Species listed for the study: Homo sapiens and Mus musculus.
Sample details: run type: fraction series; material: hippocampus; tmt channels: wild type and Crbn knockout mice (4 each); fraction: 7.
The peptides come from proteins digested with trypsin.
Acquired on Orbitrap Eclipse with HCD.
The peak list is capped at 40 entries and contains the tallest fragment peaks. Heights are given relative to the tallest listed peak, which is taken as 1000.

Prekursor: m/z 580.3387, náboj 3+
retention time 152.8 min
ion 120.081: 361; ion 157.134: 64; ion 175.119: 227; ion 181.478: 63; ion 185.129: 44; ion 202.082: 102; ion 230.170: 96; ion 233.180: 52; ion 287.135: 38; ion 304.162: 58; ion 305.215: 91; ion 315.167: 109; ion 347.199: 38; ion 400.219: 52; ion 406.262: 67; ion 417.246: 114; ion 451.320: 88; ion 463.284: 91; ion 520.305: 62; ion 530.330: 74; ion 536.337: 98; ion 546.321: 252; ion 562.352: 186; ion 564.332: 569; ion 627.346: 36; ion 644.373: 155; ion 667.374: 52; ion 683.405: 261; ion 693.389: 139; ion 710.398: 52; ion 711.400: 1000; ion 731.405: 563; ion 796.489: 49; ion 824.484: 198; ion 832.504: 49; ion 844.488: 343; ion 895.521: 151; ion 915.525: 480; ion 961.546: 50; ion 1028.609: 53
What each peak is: y1 at 175.119, y2 at 304.162, y3 at 417.246, y4 at 530.330, y5 at 644.373, y6 at 731.405, y7 at 844.488, y8 at 915.525, y9 at 1028.609, y12++ at 667.374, b1 at 406.262, b2 at 463.284, b3 at 564.332, b4 at 711.400, b5 at 824.484, b6 at 895.521, y2-NH3 at 287.135, y3-NH3 at 400.219, y5-NH3 at 627.346, b3-H2O at 546.321, b4-H2O at 693.389, a3 at 536.337, a4 at 683.405, a5 at 796.489, int IA-CO at 157.134, int IA at 185.129, int SN at 202.082, int LSN at 315.167, immonium F at 120.081, whole tag at 305.215
Hits:
1. (+304.21)-TGTFIALSNILER [confident, 99%]
PTMs: a TMTpro tag on the N-terminus
Monoisotopic mass: 1737.9950 Da
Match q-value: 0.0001